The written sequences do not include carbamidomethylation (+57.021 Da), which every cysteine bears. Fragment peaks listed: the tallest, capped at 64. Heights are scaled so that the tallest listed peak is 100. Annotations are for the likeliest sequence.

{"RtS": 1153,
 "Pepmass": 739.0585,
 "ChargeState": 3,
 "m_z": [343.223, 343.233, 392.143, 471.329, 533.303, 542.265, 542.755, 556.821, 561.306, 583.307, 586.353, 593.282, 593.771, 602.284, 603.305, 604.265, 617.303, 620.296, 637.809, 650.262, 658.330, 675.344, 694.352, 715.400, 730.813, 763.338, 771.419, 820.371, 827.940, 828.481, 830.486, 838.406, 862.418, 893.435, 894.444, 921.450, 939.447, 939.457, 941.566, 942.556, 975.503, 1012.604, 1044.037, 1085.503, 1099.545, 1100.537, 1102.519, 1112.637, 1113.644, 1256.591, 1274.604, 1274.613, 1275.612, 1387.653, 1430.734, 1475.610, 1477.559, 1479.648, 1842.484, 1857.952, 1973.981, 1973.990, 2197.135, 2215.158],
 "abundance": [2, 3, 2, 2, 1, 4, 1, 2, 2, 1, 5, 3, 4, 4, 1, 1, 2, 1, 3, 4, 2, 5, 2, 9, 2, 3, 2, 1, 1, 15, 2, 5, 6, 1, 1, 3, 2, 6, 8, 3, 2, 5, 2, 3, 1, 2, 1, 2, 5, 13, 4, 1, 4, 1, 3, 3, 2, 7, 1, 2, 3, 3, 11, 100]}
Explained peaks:
| m/z | ion |
|---|---|
| 343.23 | y3 +PVK |
| 471.33 | y4 +K |
| 586.35 | y5 +D |
| 715.40 | y6 +E |
| 828.48 | y7 +L |
| 941.57 | y8 +L |
| 1012.60 | y9 +A |
| 1113.64 | y10 +T |
| 827.94 | y14^2 |
| 1973.99 | y17 +DGF |
| 1044.04 | y18^2 +L |
| 561.31 | b5 |
| 675.34 | b6 +N |
| 838.41 | b7 +Y |
| 939.46 | b8 +T |
| 1102.52 | b9 +Y |
| 602.28 | b10^2 +T |
| 1274.60 | b11 +A |
| 637.81 | b11^2 |
| 694.35 | b12^2 +L |
| 658.33 | b6-NH3 |
| 921.45 | b8-H2O |
| 1085.50 | b9-NH3 |
| 542.76 | b9-H2O^2 |
| 593.28 | b10-H2O^2 |
| 593.77 | b10-NH3^2 |
| 1256.59 | b11-H2O |
| 2215.16 | parent |
| 1275.61 | b11 13C |
Sequences that fit:
* KLDGFNYTYTALLEDKPVK | 0.99
Mass error: -1.6 ppm
Matched intensity: 72%
Bond coverage: 14 of 18
Species: Akkermansia muciniphila
Order not fixed by the main ion series: D3-F5, P17-K19

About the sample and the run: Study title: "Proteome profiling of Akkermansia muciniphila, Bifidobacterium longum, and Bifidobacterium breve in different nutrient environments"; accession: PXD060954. Organism: Akkermansia muciniphila ATCC BAA-835. The study asks how glycans shape growth and protein expression of Akkermansia muciniphila, Bifidobacterium breve and Bifidobacterium longum in monoculture and pairwise co-culture. Cultures were grown anaerobically for 24 h in BHI base medium alone or with glucose + N-acetylglucosamine, mucin or arabinoxylan, with three biological replicates each, and analysed by label-free proteomics. Experimental condition: strain: ATCC BAA-835; treatment: monoculture; medium: BHI base medium; material: cell pellet; time: 24 h. The protein sample was treated with trypsin for digestion. The spectra were recorded on timsTOF Pro.